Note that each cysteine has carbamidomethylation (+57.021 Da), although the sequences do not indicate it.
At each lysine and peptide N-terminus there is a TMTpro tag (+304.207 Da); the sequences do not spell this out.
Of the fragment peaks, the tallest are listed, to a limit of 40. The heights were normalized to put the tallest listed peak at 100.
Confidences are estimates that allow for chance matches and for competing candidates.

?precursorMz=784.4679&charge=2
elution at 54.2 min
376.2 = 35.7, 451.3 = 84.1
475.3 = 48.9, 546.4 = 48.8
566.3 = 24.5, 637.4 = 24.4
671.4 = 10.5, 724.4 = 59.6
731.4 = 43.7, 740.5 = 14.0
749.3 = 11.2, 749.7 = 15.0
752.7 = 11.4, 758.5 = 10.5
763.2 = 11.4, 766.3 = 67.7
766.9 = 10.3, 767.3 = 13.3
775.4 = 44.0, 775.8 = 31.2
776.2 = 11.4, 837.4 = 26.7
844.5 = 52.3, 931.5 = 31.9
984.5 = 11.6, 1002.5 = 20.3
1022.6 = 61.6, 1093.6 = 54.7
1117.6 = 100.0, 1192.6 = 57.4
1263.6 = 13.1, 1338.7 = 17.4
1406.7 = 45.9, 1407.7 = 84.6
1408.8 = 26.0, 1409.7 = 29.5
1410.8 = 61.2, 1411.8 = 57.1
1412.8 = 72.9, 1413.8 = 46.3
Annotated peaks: 451.3 is y1 +K, 566.3 is y2 +D, 637.4 is y3 +A, 724.4 is y4 +S, 837.4 is y5 +I, 1022.6 is y7 +GQ, 1093.6 is y8 +A, 1192.6 is y9 +V, 376.2 is b1 +A, 475.3 is b2 +V, 546.4 is b3 +A, 731.4 is b5 +GQ, 844.5 is b6 +I, 931.5 is b7 +S, 1002.5 is b8 +A, 1117.6 is b9 +D, 984.5 is b8-H2O, 775.4 is prec-H2O++
Top hit: AVAGQISADK
Chance of being right: 99%
Modified residues: only the fixed ones
Calculated mass: 1566.9227 Da
Intensity explained: 55%
Backbone bonds with an ion: 8 of 9
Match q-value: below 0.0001
Source protein: Putative lipoprotein (KY5_5078, A0A291QF03)
Taxon: Streptomyces formicae
Measured neutral mass: 1566.921 Da

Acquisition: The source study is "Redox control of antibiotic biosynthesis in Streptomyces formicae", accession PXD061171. Organism(s): Streptomyces formicae. Conditions of this sample: material: whole-cell biomass; medium: SFM agar; time: 5 days growth. enzyme=trypsin. Fragmentation by CID; spectra measured on Orbitrap Eclipse. Fragments were measured at unit resolution, so match them within 0.5 m/z.